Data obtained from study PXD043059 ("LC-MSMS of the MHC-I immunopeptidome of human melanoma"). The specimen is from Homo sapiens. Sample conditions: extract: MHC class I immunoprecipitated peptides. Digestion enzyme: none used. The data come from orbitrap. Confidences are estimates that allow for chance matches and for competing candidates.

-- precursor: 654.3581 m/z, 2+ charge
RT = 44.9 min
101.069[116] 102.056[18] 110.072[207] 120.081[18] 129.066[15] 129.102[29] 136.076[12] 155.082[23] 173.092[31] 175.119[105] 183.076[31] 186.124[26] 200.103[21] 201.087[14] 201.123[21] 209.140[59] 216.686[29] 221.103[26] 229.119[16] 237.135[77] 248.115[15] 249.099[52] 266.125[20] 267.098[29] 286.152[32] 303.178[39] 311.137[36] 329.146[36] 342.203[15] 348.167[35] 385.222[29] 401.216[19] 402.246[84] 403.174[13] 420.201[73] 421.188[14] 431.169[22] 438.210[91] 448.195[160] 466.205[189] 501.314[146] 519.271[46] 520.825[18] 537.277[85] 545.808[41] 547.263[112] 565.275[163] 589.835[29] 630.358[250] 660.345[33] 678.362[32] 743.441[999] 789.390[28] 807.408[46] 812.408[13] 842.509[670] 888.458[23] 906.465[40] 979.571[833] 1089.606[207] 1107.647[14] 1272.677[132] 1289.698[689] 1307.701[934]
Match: EAQHVLEVVQR
Reliability: 0.99
Close rivals: none close
PTMs: none
Formula: C56H94N18O18
Protein: Melanophilin (MLPH, Q9BV36)
Position in protein: 14-24
Protein's organism: Homo sapiens
Residues whose order the peaks leave open: none
Assignments: 102.056 -> a1, 110.072 -> Imm-H, 173.092 -> a2, 175.119 -> y1, 183.076 -> b2-H2O, 200.103 -> AQ internal, 201.087 -> b2, 201.123 -> EV-CO internal, 209.140 -> HV-CO internal, 229.119 -> EV internal, 237.135 -> HV internal, 266.125 -> QH internal, 286.152 -> y2-NH3, 303.178 -> y2, 311.137 -> b3-H2O, 329.146 -> b3, 342.203 -> VLE internal, 385.222 -> y3-NH3, 402.246 -> y3, 438.210 -> a4, 448.195 -> b4-H2O, 466.205 -> b4, 501.314 -> y4, 537.277 -> a5, 545.808 -> y9-NH3²⁺, 547.263 -> b5-H2O, 565.275 -> b5, 589.835 -> y10²⁺, 630.358 -> y5, 660.345 -> b6-H2O, 678.362 -> b6, 743.441 -> y6, 789.390 -> b7-H2O, 807.408 -> b7, 842.509 -> y7, 888.458 -> b8-H2O, 906.465 -> b8, 979.571 -> y8, 1089.606 -> y9-H2O, 1307.701 -> precursor